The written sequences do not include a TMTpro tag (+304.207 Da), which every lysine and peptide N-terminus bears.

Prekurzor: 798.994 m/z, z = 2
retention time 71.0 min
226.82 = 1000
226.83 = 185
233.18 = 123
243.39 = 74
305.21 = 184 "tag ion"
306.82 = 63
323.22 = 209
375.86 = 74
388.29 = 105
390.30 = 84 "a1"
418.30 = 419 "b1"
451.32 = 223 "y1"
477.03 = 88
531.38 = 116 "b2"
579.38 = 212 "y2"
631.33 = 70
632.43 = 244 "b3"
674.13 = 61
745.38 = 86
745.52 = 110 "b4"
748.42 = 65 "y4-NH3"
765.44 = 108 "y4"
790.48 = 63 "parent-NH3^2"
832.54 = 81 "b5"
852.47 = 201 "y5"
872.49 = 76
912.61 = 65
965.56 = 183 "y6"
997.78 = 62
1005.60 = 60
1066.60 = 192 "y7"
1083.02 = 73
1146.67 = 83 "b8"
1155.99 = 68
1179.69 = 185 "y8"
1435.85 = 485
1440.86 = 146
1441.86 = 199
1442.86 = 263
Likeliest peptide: LLTLSGEQK 0.99
Intensity explained: 43% | Bond coverage: 7 of 8 | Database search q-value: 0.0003 | Protein's organism: Bdellovibrio bacteriovorus | Observed mass: 1595.973 Da

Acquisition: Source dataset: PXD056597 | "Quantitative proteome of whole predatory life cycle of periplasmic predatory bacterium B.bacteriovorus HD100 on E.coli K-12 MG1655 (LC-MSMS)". Sample origin: Bdellovibrio bacteriovorus HD100. Sample conditions: strain: HD100 and K-12 MG1655; material: cell pellet; genotype: wild type; medium: Ca/HEPES buffer. The sample was digested using trypsin. Acquired on Orbitrap Fusion Lumos.